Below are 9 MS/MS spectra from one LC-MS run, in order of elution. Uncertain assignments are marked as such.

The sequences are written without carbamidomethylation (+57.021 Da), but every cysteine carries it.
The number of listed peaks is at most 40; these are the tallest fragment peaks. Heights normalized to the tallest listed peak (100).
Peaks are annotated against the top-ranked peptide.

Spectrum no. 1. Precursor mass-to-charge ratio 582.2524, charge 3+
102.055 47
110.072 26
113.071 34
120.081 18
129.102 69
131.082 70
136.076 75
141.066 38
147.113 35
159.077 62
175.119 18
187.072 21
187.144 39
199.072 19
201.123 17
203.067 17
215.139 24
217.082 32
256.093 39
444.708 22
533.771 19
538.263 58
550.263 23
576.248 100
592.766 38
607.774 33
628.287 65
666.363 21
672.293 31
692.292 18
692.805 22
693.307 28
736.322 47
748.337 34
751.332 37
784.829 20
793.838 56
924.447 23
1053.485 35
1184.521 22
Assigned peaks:
mz,ion
538.263,y5
666.363,y6
924.447,y8
1053.485,y9
1184.521,y10
592.766,y10++
628.287,y11++
692.805,y12++
736.322,y13++
793.838,y14++
159.077,b2
784.829,y14-H2O++
141.066,b2-H2O
256.093,b3-H2O
131.082,a2
576.248,prec-H2O+++
187.072,int(EG)
199.072,int(TD-H2O)
203.067,int(DS)
217.082,int(TD)
102.055,Imm-E
110.072,Imm-H
693.307,y12++ isotope
Top hit: GTDSQ[Deamidated]AMEEEKPEGHV
Confidence: 0.99
Runners-up: none
Molecular formula: C70H109N19O31S; Calculated monoisotopic mass: 1743.7258 Da; Protein: Peptidyl-prolyl cis-trans isomerase FKBP5 (FKBP5, Q13451); Location: 442-457; Species: Homo sapiens

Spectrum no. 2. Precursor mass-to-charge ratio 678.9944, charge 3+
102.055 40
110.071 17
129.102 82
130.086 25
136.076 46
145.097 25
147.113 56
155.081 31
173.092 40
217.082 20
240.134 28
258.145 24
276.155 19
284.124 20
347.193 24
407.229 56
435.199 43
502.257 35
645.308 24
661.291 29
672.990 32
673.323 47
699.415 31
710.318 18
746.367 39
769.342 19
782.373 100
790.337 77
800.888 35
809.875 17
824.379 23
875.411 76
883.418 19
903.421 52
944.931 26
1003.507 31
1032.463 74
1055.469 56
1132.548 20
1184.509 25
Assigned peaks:
mz,ion
147.113,y1
276.155,y2
347.193,y3
746.367,y7
875.411,y8
1003.507,y9
502.257,y9++
1132.548,y10
800.888,y14++
435.199,b3
661.291,b5
790.337,b6
903.421,b7
1032.463,b8
645.308,b10++
944.931,b16++
129.102,y1-H2O
130.086,y1-NH3
258.145,y2-H2O
672.990,prec-H2O+++
673.323,prec-NH3+++
102.055,Imm-E
136.076,Imm-Y
Top hit: YRDPEEIEKEEQAAAEK
Confidence: 0.99
Runners-up: none
Molecular formula: C86H135N23O34; Calculated monoisotopic mass: 2033.9542 Da

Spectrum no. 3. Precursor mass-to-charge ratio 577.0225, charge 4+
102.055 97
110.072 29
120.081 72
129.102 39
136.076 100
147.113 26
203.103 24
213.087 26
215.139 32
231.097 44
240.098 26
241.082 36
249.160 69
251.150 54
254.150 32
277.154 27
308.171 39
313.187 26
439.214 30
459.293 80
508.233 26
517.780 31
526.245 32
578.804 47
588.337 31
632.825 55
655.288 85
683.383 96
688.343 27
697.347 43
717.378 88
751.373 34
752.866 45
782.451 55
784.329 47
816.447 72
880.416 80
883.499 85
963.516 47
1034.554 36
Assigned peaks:
mz,ion
147.113,y1
459.293,y4
588.337,y5
717.378,y6
816.447,y7
963.516,y8
1034.554,y9
517.780,y9++
632.825,y11++
697.347,y12++
251.150,b2
308.171,b3
439.214,b4
526.245,b5
655.288,b6
784.329,b7
129.102,y1-H2O
688.343,y12-H2O++
752.866,y13-NH3++
508.233,b5-H2O
203.103,int(ET-CO)
213.087,int(ET-H2O)
231.097,int(ET)
313.187,int(PSK)
102.055,Imm-E
110.072,Imm-H
120.081,Imm-F
Top hit: LHGMSEEQETEAFVEEPSKK
Confidence: 0.99
Runners-up: none
Molecular formula: C98H153N25O37S; Calculated monoisotopic mass: 2304.0580 Da; Protein: U2 snRNP-associated SURP motif-containing protein (U2SURP, O15042); Location: 512-531; Species: Homo sapiens

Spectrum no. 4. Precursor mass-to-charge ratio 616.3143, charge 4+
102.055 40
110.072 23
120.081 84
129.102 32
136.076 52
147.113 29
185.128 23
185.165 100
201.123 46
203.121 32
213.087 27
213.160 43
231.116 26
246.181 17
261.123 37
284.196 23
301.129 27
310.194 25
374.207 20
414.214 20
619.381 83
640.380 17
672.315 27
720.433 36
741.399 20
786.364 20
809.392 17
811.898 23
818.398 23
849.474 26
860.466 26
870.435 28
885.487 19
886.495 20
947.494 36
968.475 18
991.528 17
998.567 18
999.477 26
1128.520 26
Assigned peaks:
mz,ion
147.113,y1
246.181,y2
619.381,y5
310.194,y5++
720.433,y6
849.474,y7
818.398,y13++
129.102,y1-H2O
809.392,y13-H2O++
374.207,int(PYL)
414.214,int(IYH)
102.055,Imm-E
110.072,Imm-H
136.076,Imm-Y
Top hit: [Carbamyl]-GVGETKVIYHLDEEETPYLVK
Confidence: 0.90
Runners-up: none
Molecular formula: C111H172N26O37; Calculated monoisotopic mass: 2461.2377 Da; Protein: Segment polarity protein dishevelled homolog DVL-2 (DVL2, O14641); Location: 10-30; Species: Homo sapiens

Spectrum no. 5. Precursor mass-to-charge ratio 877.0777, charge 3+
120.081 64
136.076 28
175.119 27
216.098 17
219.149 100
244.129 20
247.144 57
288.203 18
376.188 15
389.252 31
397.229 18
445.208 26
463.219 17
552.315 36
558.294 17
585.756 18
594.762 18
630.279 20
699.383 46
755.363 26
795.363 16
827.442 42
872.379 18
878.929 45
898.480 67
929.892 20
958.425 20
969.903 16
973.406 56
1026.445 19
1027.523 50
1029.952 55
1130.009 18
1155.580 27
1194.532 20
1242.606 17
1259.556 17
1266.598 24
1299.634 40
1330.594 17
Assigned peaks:
mz,ion
175.119,y1
288.203,y2
389.252,y3
552.315,y4
699.383,y5
827.442,y6
898.480,y7
1027.523,y8
1155.580,y9
1242.606,y10
1299.634,y11
795.363,b7
958.425,b8
594.762,b10++
1259.556,b11
630.279,b11++
1330.594,b12
585.756,b10-H2O++
216.098,int(SQ)
120.081,Imm-F
136.076,Imm-Y
Top hit: ALN[Deamidated]HTEQYTEAAGSQEAQFYTLR
Confidence: 0.60
Runners-up: ALNHTEQ[Deamidated]YTEAAGSQEAQFYTLR (0.40)
Localization is not certain.
Protein: Xaa-Arg dipeptidase (PM20D2, Q8IYS1); Location: 374-396; Species: Homo sapiens

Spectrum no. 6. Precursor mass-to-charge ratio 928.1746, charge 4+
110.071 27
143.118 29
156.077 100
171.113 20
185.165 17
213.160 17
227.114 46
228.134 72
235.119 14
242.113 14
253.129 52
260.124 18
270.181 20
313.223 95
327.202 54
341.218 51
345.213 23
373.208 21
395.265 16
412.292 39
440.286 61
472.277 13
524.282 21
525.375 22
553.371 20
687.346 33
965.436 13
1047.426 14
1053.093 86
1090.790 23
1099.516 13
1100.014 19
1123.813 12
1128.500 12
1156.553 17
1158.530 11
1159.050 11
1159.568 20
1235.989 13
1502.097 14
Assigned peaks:
mz,ion
156.077,y1
227.114,y2
524.282,y5
687.346,y6
965.436,y8
1128.500,y9
1053.093,y26+++
1090.790,y27+++
1123.813,y28+++
171.113,b2
228.134,b3
341.218,b4
440.286,b5
553.371,b6
143.118,a2
313.223,a4
412.292,a5
525.375,a6
185.165,int(IV-CO)
213.160,int(IV)
270.181,int(GIV)
327.202,int(GGIV)
110.071,Imm-H
Top hit: LGGIVLPNDGQCHLENNMYTMSHYYDYPSIAH
Confidence: 0.90
Runners-up: none
Molecular formula: C163H237N43O51S3; Calculated monoisotopic mass: 3708.6436 Da; Protein: Integrin beta-1 (ITGB1, P05556); Location: 290-321; Species: Homo sapiens

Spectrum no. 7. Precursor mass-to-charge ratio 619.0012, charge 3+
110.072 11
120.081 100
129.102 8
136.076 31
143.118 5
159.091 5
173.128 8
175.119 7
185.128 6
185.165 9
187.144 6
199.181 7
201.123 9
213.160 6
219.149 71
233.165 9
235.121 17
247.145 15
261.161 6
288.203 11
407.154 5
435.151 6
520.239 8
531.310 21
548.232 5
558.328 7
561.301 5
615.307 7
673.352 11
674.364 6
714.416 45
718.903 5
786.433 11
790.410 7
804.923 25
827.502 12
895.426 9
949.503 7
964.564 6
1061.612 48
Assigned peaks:
mz,ion
175.119,y1
288.203,y2
714.416,y6
827.502,y7
964.564,y8
1061.612,y9
531.310,y9++
718.903,y12++
804.923,y14++
247.145,b2
219.149,a2
173.128,int(SL-CO)
201.123,int(SL)
233.165,int(FL-CO)
235.121,int(PH)
261.161,int(FL)
435.151,int(GN[Deamidated]DF)
110.072,Imm-H
120.081,Imm-F
Top hit: FVGN[Deamidated]DFLPHLPSLEIR
Confidence: 0.98
Runners-up: none
Molecular formula: C87H131N21O24; Calculated monoisotopic mass: 1853.9676 Da; Protein: 5'-3' exoribonuclease 2 (XRN2, Q9H0D6); Location: 341-356; Species: Homo sapiens

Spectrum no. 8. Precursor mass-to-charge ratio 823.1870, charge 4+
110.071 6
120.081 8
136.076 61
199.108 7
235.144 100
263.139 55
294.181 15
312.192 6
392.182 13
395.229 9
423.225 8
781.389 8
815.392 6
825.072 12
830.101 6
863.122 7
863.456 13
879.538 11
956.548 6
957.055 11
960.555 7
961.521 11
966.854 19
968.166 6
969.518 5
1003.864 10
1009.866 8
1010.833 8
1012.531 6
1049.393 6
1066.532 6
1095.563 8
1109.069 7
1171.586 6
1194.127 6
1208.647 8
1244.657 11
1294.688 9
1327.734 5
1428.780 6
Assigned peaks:
mz,ion
294.181,y2
879.538,y7
1327.734,y11
1428.780,y12
1109.069,y20++
1194.127,y22++
1244.657,y23++
830.101,y23+++
863.122,y24+++
966.854,y27+++
1009.866,y28+++
263.139,b2
392.182,b3
235.144,a2
199.108,int(PT)
312.192,int(PTI)
110.071,Imm-H
120.081,Imm-F
136.076,Imm-Y
863.456,y24+++ isotope
Top hit: YVEPTIVTGLGHDASIAHTETFAPILYVFK
Confidence: 0.90
Runners-up: none
Molecular formula: C155H233N35O44; Calculated monoisotopic mass: 3288.7071 Da; Protein: Alpha-aminoadipic semialdehyde dehydrogenase (ALDH7A1, P49419); Location: 408-437; Species: Homo sapiens

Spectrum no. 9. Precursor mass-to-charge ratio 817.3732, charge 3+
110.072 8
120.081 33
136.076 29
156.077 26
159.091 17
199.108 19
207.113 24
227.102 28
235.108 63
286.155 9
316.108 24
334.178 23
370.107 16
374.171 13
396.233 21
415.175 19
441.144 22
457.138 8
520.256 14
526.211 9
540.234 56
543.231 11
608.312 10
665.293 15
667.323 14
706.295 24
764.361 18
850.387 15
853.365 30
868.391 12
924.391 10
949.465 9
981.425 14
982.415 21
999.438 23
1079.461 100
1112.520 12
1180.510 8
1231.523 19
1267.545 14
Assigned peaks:
mz,ion
156.077,y1
316.108,y2
415.175,y3
543.231,y4
706.295,y5
853.365,y6
982.415,y7
1079.461,y8
540.234,y8++
1180.510,y9
1267.545,y10
235.108,b2
334.178,b3
520.256,b4
667.323,b5
868.391,b8
999.438,b9
1112.520,b10
526.211,y4-NH3
850.387,b8-H2O
981.425,b9-H2O
207.113,a2
199.108,int(TP)
227.102,int(PE)
286.155,int(VW)
374.171,int(PEF)
665.293,int(PEFYQ)
764.361,int(PEFYQV)
110.072,Imm-H
120.081,Imm-F
136.076,Imm-Y
159.091,Imm-W
Top hit: YAVWFGGSMLASTPEFYQVCH
Confidence: 0.99
Runners-up: none
Molecular formula: C114H156N26O31S2; Calculated monoisotopic mass: 2449.0871 Da; Protein: Actin-related protein 3 (ACTR3, P61158); Location: 375-395; Species: Homo sapiens

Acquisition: Taxon: Homo sapiens. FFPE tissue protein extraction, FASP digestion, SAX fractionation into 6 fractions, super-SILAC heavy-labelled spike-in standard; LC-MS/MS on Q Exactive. Sample details: material: prostate tissue, FFPE radical prostatectomy; extract: whole cell protein extract, FASP digest; method: super-SILAC spike-in, SAX fractionation, Q Exactive. The spectra were recorded with HCD fragmentation.